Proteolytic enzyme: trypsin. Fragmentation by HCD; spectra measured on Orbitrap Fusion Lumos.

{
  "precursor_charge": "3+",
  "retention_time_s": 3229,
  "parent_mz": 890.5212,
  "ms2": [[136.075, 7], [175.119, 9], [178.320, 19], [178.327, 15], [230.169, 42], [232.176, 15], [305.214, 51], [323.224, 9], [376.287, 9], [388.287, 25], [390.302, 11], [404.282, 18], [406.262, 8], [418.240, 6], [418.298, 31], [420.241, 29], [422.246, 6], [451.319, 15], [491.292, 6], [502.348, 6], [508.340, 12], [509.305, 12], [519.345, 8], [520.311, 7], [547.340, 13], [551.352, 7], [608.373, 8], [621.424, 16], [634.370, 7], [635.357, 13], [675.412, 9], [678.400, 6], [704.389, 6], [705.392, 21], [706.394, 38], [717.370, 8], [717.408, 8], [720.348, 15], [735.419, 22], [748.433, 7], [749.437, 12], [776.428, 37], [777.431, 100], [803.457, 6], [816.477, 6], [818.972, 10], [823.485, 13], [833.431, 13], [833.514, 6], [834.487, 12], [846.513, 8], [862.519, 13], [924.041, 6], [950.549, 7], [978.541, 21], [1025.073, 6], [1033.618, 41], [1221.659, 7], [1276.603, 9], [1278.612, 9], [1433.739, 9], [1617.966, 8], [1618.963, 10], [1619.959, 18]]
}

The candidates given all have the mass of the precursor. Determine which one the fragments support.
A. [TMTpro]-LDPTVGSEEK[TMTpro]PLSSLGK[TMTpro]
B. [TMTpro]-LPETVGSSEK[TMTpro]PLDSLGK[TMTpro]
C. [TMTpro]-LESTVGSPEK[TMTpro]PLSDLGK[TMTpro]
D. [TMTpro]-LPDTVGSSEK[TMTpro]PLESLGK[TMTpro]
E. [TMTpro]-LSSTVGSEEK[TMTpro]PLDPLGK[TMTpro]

C, that is, [TMTpro]-LESTVGSPEK[TMTpro]PLSDLGK[TMTpro]. Looking at matched b and y ions, we get 5 for A, 9 for B, 15 for C, 5 for D and 6 for E.

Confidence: confident
Peak identities: cleaved tag at 305.214 | a1 at 390.302 | b1 at 418.298 | y1 at 451.319 | y2 at 508.340 | a2 at 519.345 | b2 at 547.340 | y3 at 621.424 | b3 at 634.370 | b4-H2O at 717.408 | b4 at 735.419 | b5-H2O at 816.477 | b10(2+) at 818.972 | y5 at 823.485 | b5 at 834.487 | y10(2+) at 846.513 | b12(2+) at 924.041 | a7 at 950.549 | b7 at 978.541 | b14(2+) at 1025.073 | y7 at 1033.618